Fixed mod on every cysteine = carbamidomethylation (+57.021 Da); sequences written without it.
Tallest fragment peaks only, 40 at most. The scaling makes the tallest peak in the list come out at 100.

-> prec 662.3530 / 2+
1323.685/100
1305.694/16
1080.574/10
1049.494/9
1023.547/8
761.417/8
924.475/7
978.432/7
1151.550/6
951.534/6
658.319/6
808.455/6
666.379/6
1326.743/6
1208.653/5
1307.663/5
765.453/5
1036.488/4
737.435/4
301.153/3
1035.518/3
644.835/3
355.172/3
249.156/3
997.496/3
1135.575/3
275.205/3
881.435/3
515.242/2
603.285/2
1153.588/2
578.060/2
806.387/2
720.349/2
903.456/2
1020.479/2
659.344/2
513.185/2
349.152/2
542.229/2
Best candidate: DKEWVYIDKK
Certainty: very strong, 99%
Other contenders: nothing close
PTMs: none
Intensity explained: 55%
Bond coverage: 6 of 9
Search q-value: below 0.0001
Order taken from the database: Y6-D8
Ions assigned:
| m/z | ion |
|---|---|
| 275.205 | y2 |
| 542.229 | b4-NH3 |
| 658.319 | b5 |
| 666.379 | y5 |
| 765.453 | y6 |
| 951.534 | y7 |
| 1049.494 | b8 |
| 1080.574 | y8 |
| 1208.653 | y9 |
| 1323.685 | precursor |

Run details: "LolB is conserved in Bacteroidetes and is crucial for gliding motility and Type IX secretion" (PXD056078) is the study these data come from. The sample under study is from Flavobacterium johnsoniae. Proteolysis: trypsin. Acquisition was done on timsTOF Pro.